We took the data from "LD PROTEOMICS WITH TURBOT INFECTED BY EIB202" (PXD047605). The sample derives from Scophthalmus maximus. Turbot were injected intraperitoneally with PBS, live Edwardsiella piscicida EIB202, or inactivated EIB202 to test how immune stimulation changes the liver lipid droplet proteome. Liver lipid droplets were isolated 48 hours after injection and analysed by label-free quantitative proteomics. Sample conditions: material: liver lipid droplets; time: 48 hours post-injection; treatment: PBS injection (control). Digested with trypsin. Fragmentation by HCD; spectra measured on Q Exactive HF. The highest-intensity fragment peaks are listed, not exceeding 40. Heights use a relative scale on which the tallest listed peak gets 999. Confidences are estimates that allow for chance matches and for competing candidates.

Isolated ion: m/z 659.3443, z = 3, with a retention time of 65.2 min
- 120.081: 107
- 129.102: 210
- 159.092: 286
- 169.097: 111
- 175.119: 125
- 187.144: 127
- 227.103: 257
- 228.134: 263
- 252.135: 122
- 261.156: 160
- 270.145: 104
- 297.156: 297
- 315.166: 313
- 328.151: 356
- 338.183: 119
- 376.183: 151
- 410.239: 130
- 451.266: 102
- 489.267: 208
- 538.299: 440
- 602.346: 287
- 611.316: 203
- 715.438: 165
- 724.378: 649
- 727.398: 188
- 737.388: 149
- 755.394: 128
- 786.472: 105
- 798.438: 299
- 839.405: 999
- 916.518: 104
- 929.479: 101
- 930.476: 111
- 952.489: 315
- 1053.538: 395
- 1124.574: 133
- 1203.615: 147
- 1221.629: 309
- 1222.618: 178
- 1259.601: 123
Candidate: LNSLPETPATIDWSLYR
Reliability: very high, 99%
Mods: none
Chemical formula: C90H138N22O28
Bond coverage: 12 of 16
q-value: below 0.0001
Neutral mass: 1975.011 Da
Residues whose order the peaks leave open: L1-N2, L4-T7
Annotation: 159.092 = imm(W), 169.097 = int. PA, 175.119 = y1, 227.103 = int. PE, 228.134 = b2, 252.135 = int. TPA-H2O, 270.145 = int. TPA, 297.156 = b3-H2O, 315.166 = b3, 328.151 = int. PET, 338.183 = y2, 410.239 = b4-H2O, 451.266 = y3, 538.299 = y4, 611.316 = y10++, 724.378 = y5, 737.388 = b7-H2O, 755.394 = b7, 839.405 = y6, 952.489 = y7, 1053.538 = y8, 1124.574 = y9, 1203.615 = y10-H2O, 1221.629 = y10
Likely also present: KIEDLGAAMEEALILDNK (3+), giving 261.156 = y2, 376.183 = y3, 489.267 = y4, 715.438 = y6, 727.398 = b7, 786.472 = y7, 798.438 = b8, 929.479 = b9